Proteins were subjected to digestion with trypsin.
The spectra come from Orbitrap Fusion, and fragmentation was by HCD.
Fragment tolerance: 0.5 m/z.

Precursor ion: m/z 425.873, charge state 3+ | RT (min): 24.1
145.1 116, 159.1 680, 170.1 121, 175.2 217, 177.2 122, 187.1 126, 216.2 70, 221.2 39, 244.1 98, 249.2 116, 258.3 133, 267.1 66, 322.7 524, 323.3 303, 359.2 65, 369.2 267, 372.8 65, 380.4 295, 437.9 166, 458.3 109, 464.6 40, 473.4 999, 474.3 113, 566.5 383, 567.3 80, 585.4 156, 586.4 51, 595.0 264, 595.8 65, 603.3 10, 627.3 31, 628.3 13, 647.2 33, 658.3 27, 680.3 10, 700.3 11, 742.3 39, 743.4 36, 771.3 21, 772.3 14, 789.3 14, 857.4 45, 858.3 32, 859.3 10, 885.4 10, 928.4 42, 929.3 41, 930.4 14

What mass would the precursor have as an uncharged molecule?
Applying (m/z − 1.00728) × 3 yields 1274.597 Da.

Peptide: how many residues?
The peptide has 11 residues.

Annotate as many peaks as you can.
y1 +R at 175.2, y3 +AL at 359.2, y4++ +R at 258.3, y5++ +E at 322.7, y6++ +D at 380.4, y7++ +D at 437.9, y8++ +A at 473.4, y9++ +W at 566.5, y10++ +G at 595.0, b2 +SG at 145.1, y5-NH3 at 627.3, y6-NH3 at 742.3, y7-NH3 at 857.4, y8-NH3 at 928.4, imm(W) at 159.1, y5-NH3 M+1 at 628.3, y7-NH3 M+1 at 858.3

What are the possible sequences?
SGWADDERALR
How sure: secure, 99%
Other contenders: none close

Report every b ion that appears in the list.
b2.

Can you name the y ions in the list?
y1, y3, y4, y5, y6, y7, y8, y9 and y10.

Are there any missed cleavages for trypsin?
The peptide has 1, after R8.

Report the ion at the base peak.
It is y8++ at m/z 473.4: the last 8 residues (ADDERALR), charge 2+.